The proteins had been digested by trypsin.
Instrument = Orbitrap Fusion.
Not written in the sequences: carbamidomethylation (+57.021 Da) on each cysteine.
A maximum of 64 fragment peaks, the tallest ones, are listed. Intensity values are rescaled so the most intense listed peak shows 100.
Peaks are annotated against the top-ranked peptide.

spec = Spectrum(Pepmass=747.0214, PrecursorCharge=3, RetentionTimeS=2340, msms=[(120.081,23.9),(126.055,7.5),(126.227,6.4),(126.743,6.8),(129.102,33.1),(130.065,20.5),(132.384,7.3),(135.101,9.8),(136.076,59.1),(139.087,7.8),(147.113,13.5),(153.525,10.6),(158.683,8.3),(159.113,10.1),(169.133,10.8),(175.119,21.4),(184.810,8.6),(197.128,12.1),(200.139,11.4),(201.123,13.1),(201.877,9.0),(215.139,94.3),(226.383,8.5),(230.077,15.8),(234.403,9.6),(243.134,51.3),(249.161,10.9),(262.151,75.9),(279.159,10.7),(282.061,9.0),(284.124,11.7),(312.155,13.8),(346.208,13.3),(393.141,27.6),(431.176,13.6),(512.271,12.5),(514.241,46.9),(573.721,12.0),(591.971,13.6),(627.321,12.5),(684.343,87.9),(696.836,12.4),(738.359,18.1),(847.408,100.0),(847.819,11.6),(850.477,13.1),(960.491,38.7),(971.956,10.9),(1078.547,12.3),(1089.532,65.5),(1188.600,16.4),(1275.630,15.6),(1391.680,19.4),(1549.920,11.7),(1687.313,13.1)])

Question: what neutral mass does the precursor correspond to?
First m/z − 1.00728, then × 3: 2238.042 Da.

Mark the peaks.
136.076 -> immonium Y, 175.119 -> y1, 215.139 -> a2, 230.077 -> DN internal, 243.134 -> b2, 262.151 -> y2, 393.141 -> YDN internal, 431.176 -> DSVE internal, 514.241 -> y4, 627.321 -> y5, 684.343 -> y6, 847.408 -> y7, 960.491 -> y8, 1089.532 -> y9, 1188.600 -> y10, 1275.630 -> y11

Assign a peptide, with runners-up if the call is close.
1. LEYDNLTDSVEIYGIHDSR, probability 0.99

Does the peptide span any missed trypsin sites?
Zero.

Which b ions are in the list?
b2.